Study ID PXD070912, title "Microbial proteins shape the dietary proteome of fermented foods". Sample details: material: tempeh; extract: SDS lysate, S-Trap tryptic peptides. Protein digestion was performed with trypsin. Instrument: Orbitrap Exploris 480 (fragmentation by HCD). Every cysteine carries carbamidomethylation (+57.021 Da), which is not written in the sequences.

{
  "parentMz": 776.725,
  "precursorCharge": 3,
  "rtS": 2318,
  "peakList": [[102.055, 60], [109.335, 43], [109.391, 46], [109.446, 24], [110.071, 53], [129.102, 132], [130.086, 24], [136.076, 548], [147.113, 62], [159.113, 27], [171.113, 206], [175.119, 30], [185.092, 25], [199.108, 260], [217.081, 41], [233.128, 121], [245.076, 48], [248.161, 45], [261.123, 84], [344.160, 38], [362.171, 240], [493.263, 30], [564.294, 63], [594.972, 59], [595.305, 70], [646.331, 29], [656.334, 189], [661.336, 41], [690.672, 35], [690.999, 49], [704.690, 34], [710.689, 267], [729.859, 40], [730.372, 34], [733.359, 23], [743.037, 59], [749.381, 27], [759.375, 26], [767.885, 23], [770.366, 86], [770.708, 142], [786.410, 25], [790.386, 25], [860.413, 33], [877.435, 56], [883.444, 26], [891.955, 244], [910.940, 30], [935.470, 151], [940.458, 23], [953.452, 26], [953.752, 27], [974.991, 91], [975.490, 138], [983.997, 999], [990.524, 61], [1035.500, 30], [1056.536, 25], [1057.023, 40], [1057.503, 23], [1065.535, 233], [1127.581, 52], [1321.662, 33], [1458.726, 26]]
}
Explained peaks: 147.113: y1, 248.161: y2, 493.263: y5, 749.381: y7, 877.435: y8, 990.524: y9, 1127.581: y10, 564.294: y10++, 1321.662: y12, 661.336: y12++, 1458.726: y13, 729.859: y13++, 786.410: y14++, 891.955: y16++, 935.470: y17++, 983.997: y18++, 656.334: y18+++, 1065.535: y19++, 710.689: y19+++, 743.037: y20+++, 199.108: b2, 362.171: b3, 790.386: b14++, 129.102: y1-H2O, 130.086: y1-NH3, 860.413: y8-NH3, 883.444: y16-NH3++, 974.991: y18-H2O++, 975.490: y18-NH3++, 1057.023: y19-NH3++, 344.160: b3-H2O, 953.452: b17-NH3++, 171.113: a2, 185.092: internal-PS, 233.128: internal-PY-CO, 261.123: internal-PY, 646.331: internal-PSPNIH, 110.071: immonium H, 136.076: immonium Y
Top hit: TPYPSPNIHGHHLQQQSSATK (0.99)
Molecular formula: C101H154N32O32
Matched intensity: 82%
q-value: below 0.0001
Residues the ladder does not order: P6-N7, G10-H11, S17-A19